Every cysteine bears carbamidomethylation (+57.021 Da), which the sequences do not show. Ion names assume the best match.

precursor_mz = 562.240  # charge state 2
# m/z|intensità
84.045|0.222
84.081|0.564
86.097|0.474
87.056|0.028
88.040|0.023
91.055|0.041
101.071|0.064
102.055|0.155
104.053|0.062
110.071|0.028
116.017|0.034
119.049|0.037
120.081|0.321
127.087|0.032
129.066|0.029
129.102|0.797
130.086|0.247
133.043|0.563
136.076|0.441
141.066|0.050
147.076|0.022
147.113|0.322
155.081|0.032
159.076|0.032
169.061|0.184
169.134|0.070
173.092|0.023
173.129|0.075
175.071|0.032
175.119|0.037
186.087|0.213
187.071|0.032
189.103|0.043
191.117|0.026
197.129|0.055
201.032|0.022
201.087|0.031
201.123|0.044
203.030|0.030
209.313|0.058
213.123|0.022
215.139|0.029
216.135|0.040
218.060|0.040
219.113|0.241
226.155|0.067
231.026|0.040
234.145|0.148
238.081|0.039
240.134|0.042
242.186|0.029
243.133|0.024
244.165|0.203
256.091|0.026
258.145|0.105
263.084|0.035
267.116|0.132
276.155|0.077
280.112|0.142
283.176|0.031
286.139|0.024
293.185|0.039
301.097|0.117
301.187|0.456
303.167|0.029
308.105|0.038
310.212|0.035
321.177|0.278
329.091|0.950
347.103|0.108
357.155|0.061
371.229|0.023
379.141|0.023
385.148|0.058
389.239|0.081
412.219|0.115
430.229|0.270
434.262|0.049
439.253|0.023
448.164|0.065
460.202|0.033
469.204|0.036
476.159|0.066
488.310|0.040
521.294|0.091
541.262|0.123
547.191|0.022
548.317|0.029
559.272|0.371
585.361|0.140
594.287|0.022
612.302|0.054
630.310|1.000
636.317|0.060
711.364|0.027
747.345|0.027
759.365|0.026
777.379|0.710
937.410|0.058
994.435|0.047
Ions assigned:
147.113 y1 +K
244.165 y2 +P
301.187 y3 +G
430.229 y4 +E
559.272 y5 +E
630.310 y6 +A
777.379 y7 +F
937.410 y8 +C
469.204 y8^2+
994.435 y9 +G
187.071 b2 +EG
347.103 b3 +C
129.102 y1-18
130.086 y1-17
226.155 y2-18
283.176 y3-18
412.219 y4-18
541.262 y5-18
612.302 y6-18
759.365 y7-18
460.202 y8-18^2+
169.061 b2-18
329.091 b3-18
476.159 b4-18
102.055 a1
159.076 a2
127.087 int. GP-28
155.081 int. GP
173.092 int. AE-28
191.117 int. FA-28
201.087 int. AE
218.060 int. GC
219.113 int. FA
280.112 int. CF-28
308.105 int. CF
379.141 int. CFA
84.045 immonium E-18
84.081 immonium K-17
120.081 immonium F
133.043 immonium C(cam)
Potential peptides: {"EGCFAEEGPK": "99%"}
Modified residues: only the fixed ones
Intensity explained: 68%
Precursor neutral mass: 1122.465 Da
Order not shown by the fragments: none

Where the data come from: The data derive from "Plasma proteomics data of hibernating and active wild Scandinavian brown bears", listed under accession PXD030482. The sample was sourced from Ursus arctos arctos. Sample details: material: blood plasma (EDTA); extract: 50K MWCO filter permeate. The peptides come from proteins digested with trypsin. Recorded with HCD fragmentation (instrument: Q Exactive HF).